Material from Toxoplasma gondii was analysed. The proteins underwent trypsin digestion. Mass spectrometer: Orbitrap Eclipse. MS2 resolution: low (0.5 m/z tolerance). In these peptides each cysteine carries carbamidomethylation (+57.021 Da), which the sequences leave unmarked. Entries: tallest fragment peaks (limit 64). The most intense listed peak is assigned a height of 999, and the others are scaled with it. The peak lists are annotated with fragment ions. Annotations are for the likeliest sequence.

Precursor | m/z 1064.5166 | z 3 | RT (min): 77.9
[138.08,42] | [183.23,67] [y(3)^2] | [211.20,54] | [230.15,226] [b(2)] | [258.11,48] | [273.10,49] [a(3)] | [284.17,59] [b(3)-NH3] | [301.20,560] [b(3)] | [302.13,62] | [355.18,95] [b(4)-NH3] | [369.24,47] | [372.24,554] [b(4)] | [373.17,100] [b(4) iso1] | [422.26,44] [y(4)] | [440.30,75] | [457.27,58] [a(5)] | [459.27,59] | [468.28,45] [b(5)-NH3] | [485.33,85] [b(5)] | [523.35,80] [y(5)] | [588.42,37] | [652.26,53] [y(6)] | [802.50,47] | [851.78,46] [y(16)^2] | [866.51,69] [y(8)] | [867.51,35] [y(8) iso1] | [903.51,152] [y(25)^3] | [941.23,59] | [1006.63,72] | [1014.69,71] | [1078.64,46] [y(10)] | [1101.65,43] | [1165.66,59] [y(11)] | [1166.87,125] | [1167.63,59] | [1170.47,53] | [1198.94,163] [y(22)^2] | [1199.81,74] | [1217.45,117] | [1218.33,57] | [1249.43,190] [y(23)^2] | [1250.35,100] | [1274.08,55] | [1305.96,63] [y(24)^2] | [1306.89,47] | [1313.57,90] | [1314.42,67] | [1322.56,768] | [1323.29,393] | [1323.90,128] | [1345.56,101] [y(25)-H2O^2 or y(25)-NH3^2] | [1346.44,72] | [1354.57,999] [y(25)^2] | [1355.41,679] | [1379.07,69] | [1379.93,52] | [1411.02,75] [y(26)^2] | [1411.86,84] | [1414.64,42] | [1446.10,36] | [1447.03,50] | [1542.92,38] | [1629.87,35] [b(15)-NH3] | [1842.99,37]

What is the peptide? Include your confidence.
NDAALPLTGSCFQDRPALVSPDTIETGM(ox)AK [99%]

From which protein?
Proteophosphoglycan PPG1 (PPG1, A0A125YQC7), residues 1298 to 1327.